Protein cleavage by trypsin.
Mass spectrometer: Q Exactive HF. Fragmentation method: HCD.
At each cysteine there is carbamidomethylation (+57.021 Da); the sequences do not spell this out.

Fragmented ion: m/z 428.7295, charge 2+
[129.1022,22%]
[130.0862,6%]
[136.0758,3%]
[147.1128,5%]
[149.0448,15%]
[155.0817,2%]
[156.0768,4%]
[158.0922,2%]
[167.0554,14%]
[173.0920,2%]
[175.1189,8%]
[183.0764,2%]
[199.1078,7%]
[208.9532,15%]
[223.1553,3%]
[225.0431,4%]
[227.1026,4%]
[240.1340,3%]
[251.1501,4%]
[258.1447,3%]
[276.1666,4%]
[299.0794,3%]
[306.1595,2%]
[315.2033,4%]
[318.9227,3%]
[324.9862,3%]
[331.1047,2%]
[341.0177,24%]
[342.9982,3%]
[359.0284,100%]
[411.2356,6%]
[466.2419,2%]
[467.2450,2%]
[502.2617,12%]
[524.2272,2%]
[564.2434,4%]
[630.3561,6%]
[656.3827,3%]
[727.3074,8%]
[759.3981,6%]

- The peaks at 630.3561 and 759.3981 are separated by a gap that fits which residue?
  The gap equals 129.0420 and corresponds to glutamate (E), which has a residue mass of 129.0426.

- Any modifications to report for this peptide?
  Negative.

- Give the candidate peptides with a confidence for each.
  1) PEKPETR - 98%

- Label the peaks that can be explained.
  158.09 y1-NH3, 175.12 y1, 199.11 a2, 227.10 b2, 276.17 y2, 502.26 y4, 630.36 y5, 759.40 y6

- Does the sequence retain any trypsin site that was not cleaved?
  Missed sites: 0.